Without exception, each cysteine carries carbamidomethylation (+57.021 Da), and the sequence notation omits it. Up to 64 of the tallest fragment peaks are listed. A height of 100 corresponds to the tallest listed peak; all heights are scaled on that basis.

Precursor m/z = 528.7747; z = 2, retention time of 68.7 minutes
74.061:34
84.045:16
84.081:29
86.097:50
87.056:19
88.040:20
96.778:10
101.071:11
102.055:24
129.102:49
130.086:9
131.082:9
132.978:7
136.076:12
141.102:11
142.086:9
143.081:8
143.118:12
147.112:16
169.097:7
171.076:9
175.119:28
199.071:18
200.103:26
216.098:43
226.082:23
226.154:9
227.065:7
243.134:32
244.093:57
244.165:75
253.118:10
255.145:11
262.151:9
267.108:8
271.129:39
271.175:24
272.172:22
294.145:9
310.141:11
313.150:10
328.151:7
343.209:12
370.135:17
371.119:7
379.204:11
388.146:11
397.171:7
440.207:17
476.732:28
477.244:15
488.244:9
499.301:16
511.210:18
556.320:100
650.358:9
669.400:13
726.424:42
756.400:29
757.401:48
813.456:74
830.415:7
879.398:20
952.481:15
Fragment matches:
ion	m/z
y1	175.119
y2	272.172
y3	343.209
y5	499.301
y6	556.320
y7	669.400
y8	726.424
y9	813.456
b2	244.093
b4	388.146
y2-NH3	255.145
b2-H2O	226.082
b2-NH3	227.065
b4-H2O	370.135
b4-NH3	371.119
a1	87.056
a2	216.098
int. AP-CO	141.102
int. AP	169.097
Imm-E-H2O	84.045
Imm-L/I	86.097
Imm-E	102.055
Putative peptide: NESGIGGVAPR (confidence 0.99)
Chemical formula: C43H73N15O16; Mass error: -1.1 ppm; Bond coverage: 8 of 10; Order taken from the database: N1-E2, G7-V8

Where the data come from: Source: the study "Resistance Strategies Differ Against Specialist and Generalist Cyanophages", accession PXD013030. The sample: organism: Synechococcus; treatment: cyanophage infection. Cleavage enzyme: trypsin. The measurements used Q Exactive as the mass spectrometer and HCD for fragmentation.